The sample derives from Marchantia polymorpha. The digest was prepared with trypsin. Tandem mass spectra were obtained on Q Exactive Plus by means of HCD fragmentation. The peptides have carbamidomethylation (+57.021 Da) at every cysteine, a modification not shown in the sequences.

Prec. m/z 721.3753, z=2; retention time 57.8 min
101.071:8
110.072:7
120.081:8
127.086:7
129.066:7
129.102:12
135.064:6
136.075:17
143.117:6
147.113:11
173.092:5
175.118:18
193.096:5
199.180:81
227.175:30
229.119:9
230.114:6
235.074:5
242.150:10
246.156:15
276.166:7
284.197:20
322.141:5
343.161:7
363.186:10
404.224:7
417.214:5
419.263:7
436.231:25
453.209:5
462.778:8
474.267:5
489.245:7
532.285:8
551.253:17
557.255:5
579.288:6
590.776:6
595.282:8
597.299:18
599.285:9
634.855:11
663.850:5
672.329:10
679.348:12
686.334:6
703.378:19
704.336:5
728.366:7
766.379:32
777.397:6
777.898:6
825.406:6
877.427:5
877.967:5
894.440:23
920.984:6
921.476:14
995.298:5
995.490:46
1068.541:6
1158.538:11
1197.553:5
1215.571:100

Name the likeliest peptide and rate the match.
1. IIGYTQSFQQTR	0.99

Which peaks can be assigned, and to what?
ion	m/z
y(1)	175.118
y(2)	276.166
y(3)	404.224
y(4)	532.285
y(5)	679.348
y(6)	766.379
y(7)	894.440
y(8)	995.490
y(9)	1158.538
y(10)	1215.571
b(2)	227.175
b(3)	284.197
y(8)-H2O++	489.245
y(10)-H2O	1197.553
y(10)-H2O++	599.285
a(2)	199.180
internal TQ	230.114
internal GYT	322.141
Imm-Q	101.071
Imm-F	120.081
Imm-Y	136.075